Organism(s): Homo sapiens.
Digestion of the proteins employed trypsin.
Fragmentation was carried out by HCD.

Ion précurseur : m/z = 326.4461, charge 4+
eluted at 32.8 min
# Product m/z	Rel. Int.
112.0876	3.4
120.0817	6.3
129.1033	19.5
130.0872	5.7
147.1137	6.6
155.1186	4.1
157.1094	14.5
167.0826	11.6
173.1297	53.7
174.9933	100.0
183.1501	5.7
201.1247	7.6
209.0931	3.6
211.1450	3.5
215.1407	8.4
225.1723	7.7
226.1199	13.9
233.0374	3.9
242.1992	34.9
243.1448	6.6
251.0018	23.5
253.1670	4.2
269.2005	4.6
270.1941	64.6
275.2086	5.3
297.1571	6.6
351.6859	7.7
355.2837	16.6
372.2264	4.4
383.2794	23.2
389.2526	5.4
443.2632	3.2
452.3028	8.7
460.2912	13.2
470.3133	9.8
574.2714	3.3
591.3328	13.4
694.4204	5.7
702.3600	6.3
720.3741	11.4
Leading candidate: RLLSLEMANKK
Confidence: high
Backbone bonds with an ion: 9 of 10; Species: Homo sapiens
Annotated peaks: y1 (147.11); y2 (275.21); y3 (389.25); y4 (460.29); y5 (591.33); y6 (720.37); b2 (270.19); b3 (383.28); b4 (470.31); y1-H2O (129.10); y1-NH3 (130.09); y3-NH3 (372.23); y4-NH3 (443.26); y6-H2O (702.36); y6-H2O++ (351.69); b2-NH3 (253.17); b4-H2O (452.30); a2 (242.20); a3 (355.28); LS-CO internal (173.13); LS internal (201.12); NK internal (243.14); immonium R-NH3 (112.09)